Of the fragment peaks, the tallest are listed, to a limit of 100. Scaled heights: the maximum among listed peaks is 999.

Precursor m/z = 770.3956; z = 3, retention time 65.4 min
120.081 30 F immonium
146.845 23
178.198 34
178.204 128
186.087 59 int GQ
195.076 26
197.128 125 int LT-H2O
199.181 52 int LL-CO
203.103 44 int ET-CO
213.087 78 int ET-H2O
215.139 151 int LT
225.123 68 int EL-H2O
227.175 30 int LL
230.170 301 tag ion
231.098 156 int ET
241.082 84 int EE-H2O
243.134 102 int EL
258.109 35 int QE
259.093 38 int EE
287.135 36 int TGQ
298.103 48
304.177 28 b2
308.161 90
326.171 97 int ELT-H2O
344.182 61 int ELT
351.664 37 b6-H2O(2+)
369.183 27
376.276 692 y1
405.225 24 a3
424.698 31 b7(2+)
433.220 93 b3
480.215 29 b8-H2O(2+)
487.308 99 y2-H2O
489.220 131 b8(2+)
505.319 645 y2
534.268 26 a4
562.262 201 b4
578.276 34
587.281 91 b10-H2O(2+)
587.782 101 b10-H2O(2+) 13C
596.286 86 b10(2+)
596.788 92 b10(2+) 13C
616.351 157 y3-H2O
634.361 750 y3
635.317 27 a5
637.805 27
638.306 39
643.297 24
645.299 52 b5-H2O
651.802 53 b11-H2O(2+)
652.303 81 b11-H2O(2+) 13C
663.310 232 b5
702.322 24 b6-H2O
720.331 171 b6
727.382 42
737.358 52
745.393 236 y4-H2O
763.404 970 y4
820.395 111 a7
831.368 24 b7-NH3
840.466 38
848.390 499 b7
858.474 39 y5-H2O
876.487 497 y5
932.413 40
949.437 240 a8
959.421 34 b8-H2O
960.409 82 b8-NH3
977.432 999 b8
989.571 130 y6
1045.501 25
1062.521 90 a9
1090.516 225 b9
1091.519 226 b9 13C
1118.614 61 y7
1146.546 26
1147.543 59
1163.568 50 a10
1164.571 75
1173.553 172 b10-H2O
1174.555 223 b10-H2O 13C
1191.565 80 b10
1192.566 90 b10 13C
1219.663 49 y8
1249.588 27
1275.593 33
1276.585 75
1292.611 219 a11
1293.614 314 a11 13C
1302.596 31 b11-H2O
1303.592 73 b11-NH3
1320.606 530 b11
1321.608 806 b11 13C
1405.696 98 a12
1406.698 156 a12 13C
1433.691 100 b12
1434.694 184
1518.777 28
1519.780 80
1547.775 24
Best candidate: RFEETGQELTELLEEEK(tmt)
Match probability: 99%
Mods: a TMT 6/10/11-plex tag on K17
Formula: C97[13C]4H162N23[15N]O37
Theoretical neutral mass: 2308.1637 Da
Intensity explained: 91%
Backbone bonds with an ion: 15 of 16
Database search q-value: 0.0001
Stretches of unproven order: R1-F2

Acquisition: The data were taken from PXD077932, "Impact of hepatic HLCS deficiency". Sample organism: Mus musculus. Sample details: run type: fraction series; material: liver; genotype: Hlcs floxed; time: 24 h fasted; tmt mix: eGFP-injected control and iCre-injected Hlcs liver knockout; fraction: 5. Protein digestion was performed with trypsin. Acquired on Orbitrap Fusion Lumos with HCD.